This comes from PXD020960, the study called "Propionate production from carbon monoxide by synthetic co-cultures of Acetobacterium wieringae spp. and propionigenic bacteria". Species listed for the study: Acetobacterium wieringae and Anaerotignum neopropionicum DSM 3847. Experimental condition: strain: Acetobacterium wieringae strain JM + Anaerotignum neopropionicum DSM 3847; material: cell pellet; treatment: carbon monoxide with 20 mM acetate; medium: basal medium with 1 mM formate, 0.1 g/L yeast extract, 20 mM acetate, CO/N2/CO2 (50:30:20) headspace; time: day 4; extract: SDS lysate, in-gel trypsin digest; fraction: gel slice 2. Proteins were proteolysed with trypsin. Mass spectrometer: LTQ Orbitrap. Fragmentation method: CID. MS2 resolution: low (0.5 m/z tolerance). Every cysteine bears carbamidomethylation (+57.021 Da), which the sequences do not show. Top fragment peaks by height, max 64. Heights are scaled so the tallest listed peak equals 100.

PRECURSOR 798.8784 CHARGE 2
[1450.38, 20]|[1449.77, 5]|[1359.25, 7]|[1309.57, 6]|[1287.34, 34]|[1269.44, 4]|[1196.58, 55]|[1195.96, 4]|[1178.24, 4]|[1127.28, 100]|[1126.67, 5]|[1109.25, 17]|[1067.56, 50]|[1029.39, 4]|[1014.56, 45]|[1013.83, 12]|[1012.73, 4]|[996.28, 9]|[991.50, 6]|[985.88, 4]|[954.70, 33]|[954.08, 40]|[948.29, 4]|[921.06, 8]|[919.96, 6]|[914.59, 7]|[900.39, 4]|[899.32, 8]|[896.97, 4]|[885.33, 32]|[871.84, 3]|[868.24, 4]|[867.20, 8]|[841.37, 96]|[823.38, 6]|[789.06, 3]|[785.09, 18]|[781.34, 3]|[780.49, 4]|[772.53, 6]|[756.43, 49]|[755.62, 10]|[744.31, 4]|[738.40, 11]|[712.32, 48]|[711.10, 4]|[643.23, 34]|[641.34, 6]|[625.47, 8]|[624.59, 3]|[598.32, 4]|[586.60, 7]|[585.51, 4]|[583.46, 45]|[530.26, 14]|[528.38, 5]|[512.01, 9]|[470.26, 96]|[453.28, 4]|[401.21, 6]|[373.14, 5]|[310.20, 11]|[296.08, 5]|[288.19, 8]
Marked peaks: 310.20 [y2+ +YK], 470.26 [y3+ +C], 583.46 [y4+ +L], 712.32 [y5+ +E], 841.37 [y6+ +E], 954.70 [y7+ +L], 1067.56 [y8+ +L], 1196.58 [y9+ +E], 1309.57 [y10+ +I], 288.19 [b3+ +DGD], 401.21 [b4+ +I], 530.26 [b5+ +E], 643.23 [b6+ +L], 756.43 [b7+ +L], 885.33 [b8+ +E], 1014.56 [b9+ +E], 1287.34 [b11+ +LC], 1450.38 [b12+ +Y], 453.28 [y3-NH3+], 823.38 [y6-H2O+], 512.01 [b5-H2O+], 625.47 [b6-H2O+], 738.40 [b7-H2O+], 996.28 [b9-H2O+], 1269.44 [b11-H2O+], 373.14 [a4+]
Peptide candidates:
1) DGDIELLEELCYK - almost certain, 99%
PTMs: only the fixed ones
Precursor mass error: +2.1 ppm
Share of listed intensity explained: 68%
Bond coverage: 10 of 12
Precursor neutral mass: 1595.742 Da